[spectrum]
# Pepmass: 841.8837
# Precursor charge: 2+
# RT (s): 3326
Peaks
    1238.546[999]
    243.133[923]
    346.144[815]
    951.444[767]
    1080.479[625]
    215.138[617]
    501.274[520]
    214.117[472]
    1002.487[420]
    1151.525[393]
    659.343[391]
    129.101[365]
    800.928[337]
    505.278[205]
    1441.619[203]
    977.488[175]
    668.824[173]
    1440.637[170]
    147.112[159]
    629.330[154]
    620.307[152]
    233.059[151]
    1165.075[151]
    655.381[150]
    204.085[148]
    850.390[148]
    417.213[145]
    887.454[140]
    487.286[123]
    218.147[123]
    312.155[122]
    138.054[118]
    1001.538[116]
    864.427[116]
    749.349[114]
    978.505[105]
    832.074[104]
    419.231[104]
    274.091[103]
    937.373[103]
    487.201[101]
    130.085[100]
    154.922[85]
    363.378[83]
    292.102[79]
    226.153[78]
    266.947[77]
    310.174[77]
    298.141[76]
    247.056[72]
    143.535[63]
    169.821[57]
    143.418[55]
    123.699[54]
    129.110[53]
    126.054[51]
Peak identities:
  147.112 y1+ +K
  218.147 y2+ +A
  505.278 y4+ +C[+71.0371]I
  620.307 y5+ +D
  749.349 y6+ +E
  850.390 y7+ +T
  951.444 y8+ +T
  1080.479 y9+ +E
  1151.525 y10+ +A
  1238.546 y11+ +S
  1440.637 y13+ +CV
  243.133 b2+ +IE
  346.144 b3+ +C
  129.101 y1-H2O+
  130.085 y1-NH3+
  215.138 a2+
  233.059 EC internal
First choice: IECVSAETTEDC[+71.0371]IAK
P(correct): 75%
Could also be: none in contention
Observed mass: 1681.753 Da

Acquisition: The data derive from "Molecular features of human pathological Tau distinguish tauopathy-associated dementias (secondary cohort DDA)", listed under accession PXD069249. The sample originates from Homo sapiens. The protein sample was treated with trypsin for digestion. Mass spectrometer: Q Exactive HF. Fragmentation method: HCD.